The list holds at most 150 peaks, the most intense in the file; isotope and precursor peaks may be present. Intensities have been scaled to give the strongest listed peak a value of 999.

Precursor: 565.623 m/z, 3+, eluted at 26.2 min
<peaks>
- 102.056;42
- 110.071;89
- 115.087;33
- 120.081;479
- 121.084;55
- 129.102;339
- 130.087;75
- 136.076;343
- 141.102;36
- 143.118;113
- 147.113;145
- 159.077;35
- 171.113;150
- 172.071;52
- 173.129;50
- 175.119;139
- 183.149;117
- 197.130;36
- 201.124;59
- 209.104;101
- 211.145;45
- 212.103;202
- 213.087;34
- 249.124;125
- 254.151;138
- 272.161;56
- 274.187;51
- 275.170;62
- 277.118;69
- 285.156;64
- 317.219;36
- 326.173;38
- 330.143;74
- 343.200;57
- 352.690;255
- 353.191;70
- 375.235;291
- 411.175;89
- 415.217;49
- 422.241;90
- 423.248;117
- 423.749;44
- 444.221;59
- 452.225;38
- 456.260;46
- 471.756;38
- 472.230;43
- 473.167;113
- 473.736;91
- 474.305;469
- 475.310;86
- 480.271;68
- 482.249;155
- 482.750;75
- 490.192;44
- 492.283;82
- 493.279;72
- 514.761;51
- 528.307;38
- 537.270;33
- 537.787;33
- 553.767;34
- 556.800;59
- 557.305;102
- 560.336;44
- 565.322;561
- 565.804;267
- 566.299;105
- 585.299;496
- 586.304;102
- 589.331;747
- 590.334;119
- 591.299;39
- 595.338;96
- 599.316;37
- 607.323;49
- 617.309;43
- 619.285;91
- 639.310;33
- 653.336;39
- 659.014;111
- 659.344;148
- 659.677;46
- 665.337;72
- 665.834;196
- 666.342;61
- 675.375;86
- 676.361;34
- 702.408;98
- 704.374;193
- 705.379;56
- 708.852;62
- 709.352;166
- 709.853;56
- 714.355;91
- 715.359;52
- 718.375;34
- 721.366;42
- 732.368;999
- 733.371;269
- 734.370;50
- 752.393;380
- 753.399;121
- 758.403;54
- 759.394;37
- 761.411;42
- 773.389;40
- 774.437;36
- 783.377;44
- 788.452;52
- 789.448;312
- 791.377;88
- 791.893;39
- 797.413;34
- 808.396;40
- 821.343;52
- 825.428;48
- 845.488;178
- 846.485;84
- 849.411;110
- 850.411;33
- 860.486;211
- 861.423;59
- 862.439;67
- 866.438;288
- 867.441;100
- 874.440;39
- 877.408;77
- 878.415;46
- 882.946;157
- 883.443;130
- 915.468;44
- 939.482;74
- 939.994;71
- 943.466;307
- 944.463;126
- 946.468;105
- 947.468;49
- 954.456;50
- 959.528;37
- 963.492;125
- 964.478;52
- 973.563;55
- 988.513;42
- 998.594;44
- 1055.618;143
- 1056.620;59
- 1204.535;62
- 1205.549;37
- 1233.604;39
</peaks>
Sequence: IARDEFPNYDVTVR
Reliability: 99%
Modifications: none
Chemical formula: C75H115N21O24
Share of listed intensity explained: 48%
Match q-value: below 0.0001
From protein: Tex-like protein (Celly_1727, F0RBC9)
Species: Cellulophaga lytica
Neutral mass: 1693.847 Da
Residues the ladder does not order: I1-D4
Matched peaks: 102.06 (imm. E), 120.08 (imm. F), 121.08 (imm. F 13C), 136.08 (imm. Y), 173.13 (internal VT-CO), 175.12 (y1), 201.12 (internal VT), 212.10 (internal PN), 249.12 (internal EF-CO), 274.19 (y2), 277.12 (internal EF), 375.24 (y3), 415.22 (b7 2+), 456.26 (b4), 473.74 (y8-NH3 2+), 474.31 (y4), 475.31 (y4 13C), 482.25 (y8 2+), 482.75 (y8 2+ 13C), 490.19 (internal PNYD), 553.77 (b9 2+), 557.31 (a5), 585.30 (b5), 586.30 (b5 13C), 589.33 (y5), 590.33 (y5 13C), 704.37 (a6), 705.38 (a6 13C), 714.36 (b6-H2O), 715.36 (b6-H2O 13C), 732.37 (b6), 733.37 (b6 13C), 734.37 (b6 13C2), 752.39 (y6), 753.40 (y6 13C), 849.41 (y7-NH3), 850.41 (y7-NH3 13C), 866.44 (y7), 867.44 (y7 13C), 915.47 (a8), 943.47 (b8), 944.46 (b8 13C), 946.47 (y8-NH3), 947.47 (y8-NH3 13C), 963.49 (y8), 1204.54 (b10-NH3)

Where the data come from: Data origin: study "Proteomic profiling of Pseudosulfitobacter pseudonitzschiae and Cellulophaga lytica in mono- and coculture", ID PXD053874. Organisms in this study: Cellulophaga lytica and Pseudosulfitobacter pseudonitzschiae. Enzymatic digestion was performed using trypsin. MS instrument: Orbitrap Exploris 480 | fragmentation: HCD.